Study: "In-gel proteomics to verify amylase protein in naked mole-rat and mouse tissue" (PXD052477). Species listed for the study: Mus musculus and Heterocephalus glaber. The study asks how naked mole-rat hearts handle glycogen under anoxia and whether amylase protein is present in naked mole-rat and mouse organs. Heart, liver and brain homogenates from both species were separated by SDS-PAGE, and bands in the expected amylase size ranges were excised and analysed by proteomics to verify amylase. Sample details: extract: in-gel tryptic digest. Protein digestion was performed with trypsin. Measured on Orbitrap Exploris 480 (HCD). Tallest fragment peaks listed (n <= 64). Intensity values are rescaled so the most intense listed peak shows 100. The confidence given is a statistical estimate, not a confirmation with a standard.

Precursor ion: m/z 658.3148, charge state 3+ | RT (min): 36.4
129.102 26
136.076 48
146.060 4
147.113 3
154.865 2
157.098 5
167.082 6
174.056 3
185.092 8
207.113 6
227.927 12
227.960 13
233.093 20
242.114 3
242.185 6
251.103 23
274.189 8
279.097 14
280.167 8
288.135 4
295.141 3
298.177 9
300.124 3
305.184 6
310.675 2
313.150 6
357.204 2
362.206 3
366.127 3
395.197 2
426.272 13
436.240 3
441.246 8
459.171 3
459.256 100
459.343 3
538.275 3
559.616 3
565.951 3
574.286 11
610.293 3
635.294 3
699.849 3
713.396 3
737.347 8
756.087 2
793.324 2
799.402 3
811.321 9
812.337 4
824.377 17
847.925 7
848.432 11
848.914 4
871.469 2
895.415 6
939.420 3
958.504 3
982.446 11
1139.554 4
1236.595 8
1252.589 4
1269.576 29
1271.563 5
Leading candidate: YDPSLKPW(+3.99)SASYDPGSAK (confidence 90%)
Neutral mass: 1971.923 Da
Ion assignments: 129.10 = y1-H2O; 136.08 = imm. Y; 147.11 = y1; 157.10 = internal PS-CO; 167.08 = internal PS-H2O; 185.09 = internal PS; 242.11 = internal PGS; 242.19 = internal LK; 251.10 = a2; 279.10 = b2; 280.17 = internal PSL-H2O; 288.14 = internal PW(+3.99); 298.18 = internal PSL; 305.18 = y3; 313.15 = internal PGSA; 362.21 = y4; 366.13 = internal SYD; 426.27 = internal PSLK; 441.25 = y5-H2O; 459.26 = y5; 574.29 = y6; 610.29 = b11-NH3++; 635.29 = y12++; 713.40 = internal PSLKPW(+3.99); 737.35 = y7; 799.40 = y15++; 824.38 = y8; 847.93 = y16++; 848.43 = y16++ iso1; 895.42 = y9; 982.45 = y10; 1236.60 = b11; 1269.58 = y12